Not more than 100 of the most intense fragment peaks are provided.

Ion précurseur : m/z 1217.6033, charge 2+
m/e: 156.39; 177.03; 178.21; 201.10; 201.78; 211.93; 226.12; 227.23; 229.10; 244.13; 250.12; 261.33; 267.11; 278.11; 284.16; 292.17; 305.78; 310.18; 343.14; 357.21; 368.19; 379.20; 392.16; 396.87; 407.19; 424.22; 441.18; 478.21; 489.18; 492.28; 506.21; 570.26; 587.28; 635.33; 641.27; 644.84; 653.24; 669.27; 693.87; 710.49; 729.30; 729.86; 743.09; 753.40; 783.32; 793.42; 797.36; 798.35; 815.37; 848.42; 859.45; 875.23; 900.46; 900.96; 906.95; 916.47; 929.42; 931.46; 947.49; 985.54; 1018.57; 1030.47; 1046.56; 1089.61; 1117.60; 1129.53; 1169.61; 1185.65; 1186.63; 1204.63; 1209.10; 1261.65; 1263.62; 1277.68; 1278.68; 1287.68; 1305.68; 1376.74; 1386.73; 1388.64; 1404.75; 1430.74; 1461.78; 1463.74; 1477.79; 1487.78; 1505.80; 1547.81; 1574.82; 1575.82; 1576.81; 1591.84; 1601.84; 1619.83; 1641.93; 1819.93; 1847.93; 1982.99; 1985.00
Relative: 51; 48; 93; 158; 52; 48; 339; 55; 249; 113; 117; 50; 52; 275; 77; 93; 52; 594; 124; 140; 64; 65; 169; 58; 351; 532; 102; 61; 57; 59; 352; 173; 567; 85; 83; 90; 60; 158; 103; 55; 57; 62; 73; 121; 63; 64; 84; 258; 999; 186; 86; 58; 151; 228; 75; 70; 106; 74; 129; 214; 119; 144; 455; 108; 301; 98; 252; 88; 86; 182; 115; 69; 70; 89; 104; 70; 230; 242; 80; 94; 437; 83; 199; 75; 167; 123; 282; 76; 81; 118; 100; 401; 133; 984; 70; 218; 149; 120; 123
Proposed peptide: GSVLYDGRVVASTVTNPMYNYK
How sure: 0.99
Molecular formula: C108H168N28O34S; Calculated mass: 2433.1998 Da; From protein: RagB/SusD domain protein (Fjoh_3524, A5FE35); Neutral mass: 2433.192 Da
Interpreted peaks:
| m/z | ion |
|---|---|
| 815.37 | y6 |
| 1619.83 | b16 |
| 310.18 | y2 |
| 587.28 | y4 |
| 424.22 | y3 |
| 1046.56 | b10 |
| 1404.75 | b14 |
| 1591.84 | a16 |
| 506.21 | internal NPMY |
| 407.19 | y3-17 |
| 226.12 | b3-18 |
| 1117.60 | b11 |
| 1505.80 | b15 |
| 278.11 | internal YN |
| 798.35 | y6-17 |
| 229.10 | internal PM |
| 1305.68 | b13 |
| 900.96 | y16(2+) isotope |
| 1819.93 | a18 |
| 848.42 | b8 |
| 1204.63 | b12 |
| 570.26 | y4-17 |
| 392.16 | internal PMY |
| 1477.79 | a15 |
| 201.10 | internal PM-28 |
| 669.27 | internal PMYNY |
| 900.46 | y16(2+) |
| 1847.93 | b18 |
| 1030.47 | y8 |
| 357.21 | b4 |
| 1601.84 | b16-18 |
| 947.49 | b9 |
| 343.14 | internal NPM |
| 1487.78 | b15-18 |
| 753.40 | b15(2+) |
| 1018.57 | a10 |
| 250.12 | internal YN-28 |
| 1209.10 | precursor-17(2+) |
| 244.13 | b3 |
| 929.42 | y7 |
| 1278.68 | a13 isotope |
| 693.87 | b14-18(2+) |
| 441.18 | internal YNY |
| 1129.53 | y9 |
| 1388.64 | y12 |
| 292.17 | y2-18 |
| 1277.68 | a13 |
| 1386.73 | b14-18 |

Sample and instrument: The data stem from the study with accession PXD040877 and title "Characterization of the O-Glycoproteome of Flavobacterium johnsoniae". Species: Flavobacterium johnsoniae UW101. Sample details: strain: UW101; extract: SDS-PAGE gel bands, trypsin digest. Proteins were subjected to digestion with trypsin. Run on Orbitrap Fusion Lumos.